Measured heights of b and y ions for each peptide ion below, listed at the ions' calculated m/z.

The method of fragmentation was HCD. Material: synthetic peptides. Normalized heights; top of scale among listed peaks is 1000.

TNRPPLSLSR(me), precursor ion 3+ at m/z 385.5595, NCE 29
186.603 | 20 b(3)^2
189.135 | 190 y(1)
216.098 | 40 b(2)
235.130 | 120 b(4)^2
276.167 | 220 y(2)
283.656 | 140 b(5)^2
340.198 | 10 b(6)^2
372.199 | 220 b(3)
389.251 | 230 y(3)
392.240 | 60 y(7)^2
469.252 | 120 b(4)
470.290 | 250 y(8)^2
476.283 | 1000 y(4)
527.312 | 610 y(9)^2
589.367 | 140 y(5)
679.389 | 40 b(6)
686.420 | 60 y(6)
766.421 | 20 b(7)
783.472 | 110 y(7)

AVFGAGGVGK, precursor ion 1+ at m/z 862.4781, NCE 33
147.113 | 100 y(1)
171.113 | 140 b(2)
204.134 | 550 y(2)
303.203 | 290 y(3)
318.181 | 40 b(3)
360.224 | 480 y(4)
375.203 | 210 b(4)
417.246 | 1000 y(5)
446.240 | 130 b(5)
488.283 | 370 y(6)
503.261 | 90 b(6)
545.304 | 650 y(7)
560.283 | 580 b(7)
659.351 | 160 b(8)
692.373 | 870 y(8)
716.373 | 40 b(9)
791.441 | 70 y(9)

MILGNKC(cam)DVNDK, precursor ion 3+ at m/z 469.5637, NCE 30
147.113 | 370 y(1)
245.132 | 450 b(2)
262.140 | 240 y(2)
329.191 | 40 b(6)^2
358.216 | 50 b(3)
376.183 | 430 y(3)
439.705 | 70 y(7)^2
475.251 | 330 y(4)
496.727 | 660 y(8)^2
525.238 | 830 y(9)^2
573.276 | 140 b(10)^2
581.780 | 1000 y(10)^2
590.278 | 330 y(5)
638.322 | 180 y(11)^2
750.309 | 980 y(6)
992.447 | 170 y(8)
1049.468 | 520 y(9)

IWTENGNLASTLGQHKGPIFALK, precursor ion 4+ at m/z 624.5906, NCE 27
147.113 | 30 y(1)
260.197 | 20 y(2)
300.171 | 220 b(2)
331.234 | 10 y(3)
401.218 | 30 b(3)
436.931 | 10 y(12)^3
470.614 | 30 y(13)^3
478.302 | 10 y(4)
499.624 | 70 y(14)^3
505.811 | 20 y(9)^2
523.303 | 30 y(15)^3
530.261 | 30 b(4)
560.998 | 20 y(16)^3
569.840 | 20 y(10)^2
598.351 | 180 y(11)^2
644.304 | 20 b(5)
654.893 | 140 y(12)^2
656.034 | 30 y(19)^3
699.048 | 20 y(20)^3
701.325 | 40 b(6)
705.417 | 190 y(13)^2
732.731 | 180 y(21)^3
745.461 | 60 y(7)
748.933 | 1000 y(14)^2
783.750 | 30 b(22)^3
784.451 | 740 y(15)^2
794.757 | 50 y(22)^3
815.368 | 220 b(7)
840.993 | 150 y(16)^2
873.556 | 10 y(8)
898.015 | 20 y(17)^2
926.526 | 80 y(18)^2
928.452 | 60 b(8)
983.547 | 120 y(19)^2
1010.615 | 10 y(9)
1048.068 | 20 y(20)^2